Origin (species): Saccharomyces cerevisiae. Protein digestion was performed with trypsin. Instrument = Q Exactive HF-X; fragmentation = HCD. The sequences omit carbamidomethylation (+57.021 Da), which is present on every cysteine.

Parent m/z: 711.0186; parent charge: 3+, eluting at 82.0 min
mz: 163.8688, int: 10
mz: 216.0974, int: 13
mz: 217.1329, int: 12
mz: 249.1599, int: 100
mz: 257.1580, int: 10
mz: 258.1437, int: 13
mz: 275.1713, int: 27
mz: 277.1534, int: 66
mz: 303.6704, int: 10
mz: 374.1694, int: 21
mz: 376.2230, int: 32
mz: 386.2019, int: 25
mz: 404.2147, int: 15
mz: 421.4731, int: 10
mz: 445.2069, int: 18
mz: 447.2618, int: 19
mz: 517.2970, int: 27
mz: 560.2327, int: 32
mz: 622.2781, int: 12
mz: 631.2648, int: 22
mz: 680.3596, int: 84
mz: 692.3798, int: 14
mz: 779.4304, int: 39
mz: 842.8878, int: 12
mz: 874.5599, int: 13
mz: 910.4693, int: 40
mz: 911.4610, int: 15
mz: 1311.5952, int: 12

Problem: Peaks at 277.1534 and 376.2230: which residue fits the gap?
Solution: The gap equals 99.0696 and corresponds to valine (V), which has a residue mass of 99.0684.

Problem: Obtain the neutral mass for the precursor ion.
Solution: 2130.034 Da, the result of (m/z minus 1.00728) times 3.

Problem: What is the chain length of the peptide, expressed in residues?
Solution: Number of residues: 18.

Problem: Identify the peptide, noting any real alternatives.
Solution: YIVAPFEADSQMVYLEQK - secure

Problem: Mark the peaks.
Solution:
* 216.0974 = internal SQ
* 249.1599 = a2
* 258.1437 = y2-17
* 275.1713 = y2
* 277.1534 = b2
* 374.1694 = internal PFE
* 376.2230 = b3
* 386.2019 = y3-18
* 404.2147 = y3
* 445.2069 = internal APFE
* 447.2618 = b4
* 517.2970 = y4
* 560.2327 = internal PFEAD
* 680.3596 = y5
* 779.4304 = y6
* 842.8878 = y14^2+
* 910.4693 = y7